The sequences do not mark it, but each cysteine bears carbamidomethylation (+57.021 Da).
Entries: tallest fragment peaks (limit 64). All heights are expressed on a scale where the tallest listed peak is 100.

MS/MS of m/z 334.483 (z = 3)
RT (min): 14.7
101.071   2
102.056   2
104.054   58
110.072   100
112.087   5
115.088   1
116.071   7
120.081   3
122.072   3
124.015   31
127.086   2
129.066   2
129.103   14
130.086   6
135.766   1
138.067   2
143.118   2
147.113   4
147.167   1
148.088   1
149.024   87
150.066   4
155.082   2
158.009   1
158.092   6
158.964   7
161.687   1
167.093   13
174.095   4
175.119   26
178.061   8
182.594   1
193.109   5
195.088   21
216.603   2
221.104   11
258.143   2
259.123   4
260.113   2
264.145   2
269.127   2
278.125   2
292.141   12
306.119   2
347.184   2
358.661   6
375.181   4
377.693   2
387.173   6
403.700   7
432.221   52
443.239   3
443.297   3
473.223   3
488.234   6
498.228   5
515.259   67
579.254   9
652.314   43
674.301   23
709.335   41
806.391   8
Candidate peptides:
1) MPGHM(+15.99)GAER: 0.98
Modified residues: oxidation on M5
Calculated monoisotopic mass: 1000.4219 Da
Explained intensity: 58%
Protein: Large ribosomal subunit protein uL3 (rplC, A0AA87NT12)
Observed mass: 1000.427 Da
Fragment annotation:
- 102.06: immonium E
- 104.05: immonium M
- 110.07: immonium H
- 112.09: immonium R-NH3
- 158.09: y1-NH3
- 175.12: y1
- 292.14: int(PGH)
- 358.66: y6++
- 387.17: y7++
- 432.22: y4
- 515.26: y5-CH4SO
- 579.25: y5
- 652.31: y6-CH4SO
- 709.34: y7-CH4SO
- 806.39: y8-CH4SO

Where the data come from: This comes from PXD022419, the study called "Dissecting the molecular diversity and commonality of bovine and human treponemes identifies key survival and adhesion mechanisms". Sample conditions: organism: Treponema sp. T19; material: cell pellet. Enzymatic digestion was performed using trypsin. Measured on Q Exactive.